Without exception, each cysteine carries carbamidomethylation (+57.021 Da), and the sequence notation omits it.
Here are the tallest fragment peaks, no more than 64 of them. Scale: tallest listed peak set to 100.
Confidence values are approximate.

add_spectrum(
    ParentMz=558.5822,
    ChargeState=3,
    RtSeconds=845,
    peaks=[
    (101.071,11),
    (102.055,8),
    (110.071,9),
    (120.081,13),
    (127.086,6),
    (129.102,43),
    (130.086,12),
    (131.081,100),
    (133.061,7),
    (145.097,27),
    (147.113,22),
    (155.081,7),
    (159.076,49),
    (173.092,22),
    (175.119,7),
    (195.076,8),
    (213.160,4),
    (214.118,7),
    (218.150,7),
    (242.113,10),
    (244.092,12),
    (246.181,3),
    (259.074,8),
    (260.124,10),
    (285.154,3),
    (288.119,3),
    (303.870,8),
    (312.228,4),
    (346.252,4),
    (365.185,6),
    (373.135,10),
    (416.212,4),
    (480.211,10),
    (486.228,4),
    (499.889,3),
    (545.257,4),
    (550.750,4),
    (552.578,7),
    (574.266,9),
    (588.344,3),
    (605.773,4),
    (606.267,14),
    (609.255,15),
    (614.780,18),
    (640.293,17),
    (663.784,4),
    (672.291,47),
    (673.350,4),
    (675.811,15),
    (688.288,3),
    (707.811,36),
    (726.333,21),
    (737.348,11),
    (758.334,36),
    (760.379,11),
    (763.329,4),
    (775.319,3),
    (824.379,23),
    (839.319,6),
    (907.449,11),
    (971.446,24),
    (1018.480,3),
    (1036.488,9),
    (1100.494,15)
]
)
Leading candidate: SATADQEFSKEDM(ox)AK
Est. probability: 0.99
Elemental formula: C68H108N18O29S
Calculated mass: 1672.7250 Da
Bond coverage: 13 of 14
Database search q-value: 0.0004
Protein: 4'-phosphopantetheine phosphatase (PANK4, Q9NVE7)
Location: 279-293
Taxon: Homo sapiens
Precursor neutral mass: 1672.725 Da
What each peak is: 101.071 imm(Q), 102.055 imm(E), 120.081 imm(F), 129.102 y1-H2O, 130.086 y1-NH3, 131.081 a2, 145.097 AT-CO internal, 147.113 y1, 155.081 AT-H2O internal, 159.076 b2, 173.092 AT internal, 218.150 y2, 242.113 b3-H2O, 244.092 DQ internal, 260.124 b3, 288.119 TAD internal, 365.185 y3, 373.135 DQE internal, 416.212 y4-CH4SO, 480.211 y4, 486.228 y8 2+, 545.257 y5-CH4SO, 550.750 y9 2+, 552.578 parent-H2O 3+, 605.773 y10-H2O 2+, 606.267 y10-NH3 2+, 609.255 y5, 614.780 y10 2+, 640.293 y11-CH4SO 2+, 663.784 y11-NH3 2+, 672.291 y11 2+, 673.350 y6-CH4SO, 675.811 y12-CH4SO 2+, 707.811 y12 2+, 726.333 y13-CH4SO 2+, 737.348 y6, 758.334 y13 2+, 760.379 y7-CH4SO, 824.379 y7, 907.449 y8-CH4SO, 971.446 y8, 1036.488 y9-CH4SO, 1100.494 y9

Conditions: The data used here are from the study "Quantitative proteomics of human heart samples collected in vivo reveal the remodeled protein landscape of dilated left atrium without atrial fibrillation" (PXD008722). Organism: Homo sapiens. Protease used: trypsin. Peptides were fragmented with HCD and the spectra were recorded on Q Exactive.